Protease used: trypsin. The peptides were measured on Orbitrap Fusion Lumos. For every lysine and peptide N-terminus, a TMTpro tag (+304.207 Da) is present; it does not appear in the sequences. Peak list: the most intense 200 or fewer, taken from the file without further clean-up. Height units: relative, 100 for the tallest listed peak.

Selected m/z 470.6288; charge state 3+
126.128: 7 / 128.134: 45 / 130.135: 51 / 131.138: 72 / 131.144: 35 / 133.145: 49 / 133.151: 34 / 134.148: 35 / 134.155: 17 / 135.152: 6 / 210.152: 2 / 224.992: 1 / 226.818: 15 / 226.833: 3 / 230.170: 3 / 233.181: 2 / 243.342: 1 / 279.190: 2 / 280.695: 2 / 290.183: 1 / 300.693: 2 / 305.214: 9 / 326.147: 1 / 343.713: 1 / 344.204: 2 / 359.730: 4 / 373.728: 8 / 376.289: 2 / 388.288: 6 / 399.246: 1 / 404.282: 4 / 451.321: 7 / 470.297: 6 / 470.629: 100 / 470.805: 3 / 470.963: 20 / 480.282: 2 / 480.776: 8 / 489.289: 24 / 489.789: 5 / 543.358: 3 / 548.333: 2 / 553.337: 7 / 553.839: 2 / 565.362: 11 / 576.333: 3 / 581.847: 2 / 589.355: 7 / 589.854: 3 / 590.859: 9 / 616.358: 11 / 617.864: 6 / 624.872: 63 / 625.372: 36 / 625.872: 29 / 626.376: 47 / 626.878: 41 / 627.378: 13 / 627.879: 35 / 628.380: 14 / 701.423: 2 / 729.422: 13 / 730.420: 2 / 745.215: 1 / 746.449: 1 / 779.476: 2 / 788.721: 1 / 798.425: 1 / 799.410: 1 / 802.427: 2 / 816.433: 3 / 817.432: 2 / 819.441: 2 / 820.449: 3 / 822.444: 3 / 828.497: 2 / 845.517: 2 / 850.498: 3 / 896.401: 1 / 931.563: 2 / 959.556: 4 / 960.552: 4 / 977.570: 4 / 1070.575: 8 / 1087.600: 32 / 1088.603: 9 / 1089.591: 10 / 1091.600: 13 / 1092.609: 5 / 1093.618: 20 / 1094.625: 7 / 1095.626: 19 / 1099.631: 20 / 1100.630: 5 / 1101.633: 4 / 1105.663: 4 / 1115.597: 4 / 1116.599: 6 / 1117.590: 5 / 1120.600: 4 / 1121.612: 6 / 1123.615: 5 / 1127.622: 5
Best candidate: VRGEVNK [strong, 90%]
Mods: only the fixed ones; Chemical formula: C49[13C]14H110N14[15N]4O17; Mass error: -0.1 ppm; Matched intensity: 47%; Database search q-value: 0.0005; Measured neutral mass: 1408.865 Da; Order not fixed by the main ion series: G3-E4
Identified fragments:
reporter	126.128
reporter	128.134
reporter	130.135
reporter	131.138
reporter	131.144
reporter	133.145
reporter	133.151
reporter	134.148
reporter	134.155
reporter	135.152
b2++	280.695
b3-NH3++	300.693
whole tag	305.214
b4++	373.728
a1	376.289
b1	404.282
y1	451.321
parent+++	470.629
parent+++ isotope	470.963
b6++	480.282
b2-NH3	543.358
y2-NH3	548.333
y2	565.362
b4-NH3	729.422
b4-NH3 isotope	730.420
b4	746.449
b5-NH3	828.497
b5	845.517
y5	850.498
a6	931.563
b6	959.556
b6 isotope	960.552